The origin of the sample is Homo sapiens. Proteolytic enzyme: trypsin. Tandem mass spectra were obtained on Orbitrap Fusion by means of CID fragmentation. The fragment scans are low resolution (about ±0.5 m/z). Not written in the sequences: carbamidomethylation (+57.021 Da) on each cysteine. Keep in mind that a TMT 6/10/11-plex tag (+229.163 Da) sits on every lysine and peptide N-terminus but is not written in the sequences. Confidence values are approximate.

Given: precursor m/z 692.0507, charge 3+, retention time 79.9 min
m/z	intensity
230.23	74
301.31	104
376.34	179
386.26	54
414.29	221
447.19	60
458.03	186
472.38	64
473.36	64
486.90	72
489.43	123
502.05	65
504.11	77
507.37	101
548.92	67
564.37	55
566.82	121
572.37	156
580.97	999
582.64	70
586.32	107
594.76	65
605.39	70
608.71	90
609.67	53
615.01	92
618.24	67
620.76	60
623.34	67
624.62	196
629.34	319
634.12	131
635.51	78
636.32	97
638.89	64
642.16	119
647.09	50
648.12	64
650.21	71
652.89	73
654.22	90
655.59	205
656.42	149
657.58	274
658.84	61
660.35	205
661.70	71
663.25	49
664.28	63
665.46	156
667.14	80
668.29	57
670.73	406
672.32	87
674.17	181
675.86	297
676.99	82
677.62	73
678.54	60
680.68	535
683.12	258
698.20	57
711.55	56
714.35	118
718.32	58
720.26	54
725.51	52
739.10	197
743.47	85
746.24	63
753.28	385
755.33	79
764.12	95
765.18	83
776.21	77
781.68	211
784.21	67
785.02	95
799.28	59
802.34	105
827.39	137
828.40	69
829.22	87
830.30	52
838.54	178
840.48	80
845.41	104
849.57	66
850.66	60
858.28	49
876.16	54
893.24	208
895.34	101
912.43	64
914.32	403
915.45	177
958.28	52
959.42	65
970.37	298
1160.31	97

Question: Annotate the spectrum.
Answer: y_1 +K (376.34), y_2 +M (507.37), y_3 +E (636.32), y_8^2+ (580.97), y_9^2+ +S (624.62), y_10^2+ +L (680.68), b_4 (586.32), b_5 +Q (714.35), b_6 +L (827.39), b_7 +S (914.32), b_7^2+ (458.03), b_6 M+1 (828.40), b_7 M+1 (915.45)

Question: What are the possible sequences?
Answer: LSGVQLSPGNQQEMK
Chance of being right: 0.99

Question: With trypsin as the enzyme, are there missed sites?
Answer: The peptide contains none.

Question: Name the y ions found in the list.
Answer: y1, y2, y3, y8, y9 and y10.

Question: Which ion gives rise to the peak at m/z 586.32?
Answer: It is b_4 at m/z 586.32: the first 4 residues (LSGV), charge 1+.